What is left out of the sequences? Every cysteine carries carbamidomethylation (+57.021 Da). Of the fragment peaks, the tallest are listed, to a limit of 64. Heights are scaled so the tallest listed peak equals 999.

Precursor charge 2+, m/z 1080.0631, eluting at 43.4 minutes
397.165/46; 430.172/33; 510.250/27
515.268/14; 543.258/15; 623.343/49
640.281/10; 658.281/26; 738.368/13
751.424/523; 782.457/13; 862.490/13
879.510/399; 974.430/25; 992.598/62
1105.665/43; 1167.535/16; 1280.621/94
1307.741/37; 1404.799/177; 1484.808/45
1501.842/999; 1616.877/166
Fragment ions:
430.172,b4
543.258,b5
623.343,internal-PPSDIL
640.281,b6-H2O
658.281,b6
751.424,y14++
782.457,y7
862.490,y8-NH3
879.510,y8
992.598,y9
1105.665,y10
1167.535,b11
1280.621,b12
1307.741,y12
1404.799,y13
1484.808,y14-NH3
1501.842,y14
1616.877,y15
First choice: GGEWLDPPSDILPPNSLPVR
How sure: 90%
Mods: none
Molecular formula: C98H151N25O30
Share of listed intensity explained: 96%
Backbone bonds with an ion: 9 of 19
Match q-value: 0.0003
Neutral mass: 2158.112 Da
Stretches of unproven order: G1-W4, S9-D10, P14-R20

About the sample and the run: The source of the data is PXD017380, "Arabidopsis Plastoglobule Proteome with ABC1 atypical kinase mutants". This sample is of Arabidopsis thaliana origin. Conditions of this sample: strain: Col-0; time: 2.5 weeks growth; medium: soil, 16 hour photoperiod. For digestion, trypsin was used. Note that the instrument was Q Exactive.